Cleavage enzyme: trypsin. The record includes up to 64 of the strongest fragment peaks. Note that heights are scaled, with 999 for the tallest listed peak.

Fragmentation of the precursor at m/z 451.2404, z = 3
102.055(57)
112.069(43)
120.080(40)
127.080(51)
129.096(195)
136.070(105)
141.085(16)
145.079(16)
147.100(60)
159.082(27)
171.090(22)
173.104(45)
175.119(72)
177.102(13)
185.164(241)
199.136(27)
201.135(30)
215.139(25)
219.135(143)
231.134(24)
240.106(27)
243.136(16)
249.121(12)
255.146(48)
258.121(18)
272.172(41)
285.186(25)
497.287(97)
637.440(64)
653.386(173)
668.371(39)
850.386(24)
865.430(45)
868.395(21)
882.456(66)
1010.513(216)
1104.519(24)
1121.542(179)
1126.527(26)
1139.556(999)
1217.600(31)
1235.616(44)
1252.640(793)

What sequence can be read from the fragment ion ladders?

At charge 3+, a precursor m/z of 451.2404 gives a neutral mass of 1350.699 Da.

y fragments, read from the C-terminus, starting with one water and one proton (19.018):
y1 175.119: +156.101 = R
y2 272.172: +97.053 = P
y4 497.287: +225.115 = a gap that fits P + Q (order open)
y5 653.386: +156.099 = R
y7 882.456: +229.070 = a gap that fits D + N (order open)
y8 1010.513: +128.057 = Q
y9 1139.556: +129.043 = E
y10 1252.640: +113.084 = L/I
Step from the final y ion to the whole peptide (MH+): 99.07 = V

The steps fix VLEQ{229.070}R{225.115}PR, where a mass stands for residues that they leave open. I and L are not distinguished.

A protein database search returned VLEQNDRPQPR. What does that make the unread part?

229.070 = ND (calculated 229.070)
225.115 = PQ (calculated 225.111)
Its calculated mass is 1350.700 Da, and the precursor gives 1350.699.

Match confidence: high
What each peak is: immonium E 102.06, y1+ 175.12, a2+ 185.16, internal LE-CO 215.14, internal LE 243.14, y2-NH3+ 255.15, y2+ 272.17, y4+ 497.29, y5+ 653.39, y7-NH3+ 865.43, y7+ 882.46, y8+ 1010.51, y9-H2O+ 1121.54, y9+ 1139.56, y10-NH3+ 1235.62, y10+ 1252.64